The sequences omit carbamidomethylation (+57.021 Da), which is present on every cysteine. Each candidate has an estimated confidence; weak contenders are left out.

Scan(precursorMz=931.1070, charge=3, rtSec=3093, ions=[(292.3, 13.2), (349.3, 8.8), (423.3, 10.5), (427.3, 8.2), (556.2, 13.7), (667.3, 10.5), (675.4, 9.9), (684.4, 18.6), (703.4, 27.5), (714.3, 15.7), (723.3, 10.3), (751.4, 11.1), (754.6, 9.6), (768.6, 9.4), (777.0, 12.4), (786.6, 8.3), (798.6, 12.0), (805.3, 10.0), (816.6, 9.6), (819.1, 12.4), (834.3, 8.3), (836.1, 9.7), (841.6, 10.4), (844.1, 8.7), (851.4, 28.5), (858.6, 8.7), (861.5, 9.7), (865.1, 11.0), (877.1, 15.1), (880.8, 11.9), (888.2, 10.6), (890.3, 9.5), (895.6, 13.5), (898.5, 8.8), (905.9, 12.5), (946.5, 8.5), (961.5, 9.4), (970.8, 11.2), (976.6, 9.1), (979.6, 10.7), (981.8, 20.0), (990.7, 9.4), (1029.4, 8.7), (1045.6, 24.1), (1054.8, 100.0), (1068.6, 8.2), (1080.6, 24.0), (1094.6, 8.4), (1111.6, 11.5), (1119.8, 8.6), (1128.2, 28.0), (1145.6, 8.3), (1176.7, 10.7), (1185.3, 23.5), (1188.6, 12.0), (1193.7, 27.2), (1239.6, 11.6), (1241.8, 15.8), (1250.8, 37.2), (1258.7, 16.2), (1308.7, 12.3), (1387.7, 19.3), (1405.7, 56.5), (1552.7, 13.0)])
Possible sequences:
1. YKMNFPAEEEFPDLTKHNNHMAK (confidence 0.99)
Mods: none
Formula: C124H183N33O37S2
Cleavages seen: 15 of 22
Protein match: Creatine kinase M-type (CKM, A0A6J0T6F6)
Species: Pogona vitticeps
Observed mass: 2790.299 Da
Residues whose order the peaks leave open: Y1-K2, P6-E8, N18-H20, M21-K23
Ions assigned: 1054.8 y18++ | 1405.7 y12 | 1250.8 y21++ | 851.4 y7 | 1128.2 y19++ | 703.4 y12++ or y18+++ | 1193.7 y10 | 1045.6 y18-H2O++ | 1080.6 y9 | 1185.3 y20++ | 1387.7 y12-H2O | 684.4 b5 | 714.3 y6 | 292.3 b2 | 1552.7 y13 | 905.9 y15++ | 777.0 y13++ | 1308.7 y11 | 1239.6 b10 | 970.8 y16++ or b16++ | 979.6 y8 | 423.3 b3 | 667.3 b5-NH3 | 841.6 y14++ | 961.5 y8-H2O or y16-H2O++ | 349.3 y3

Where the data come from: The sample was obtained from Pogona vitticeps. Protein cleavage by trypsin. Instrument for these spectra: Orbitrap Fusion Lumos. Low-resolution MS/MS; allow 0.5 m/z on fragment masses.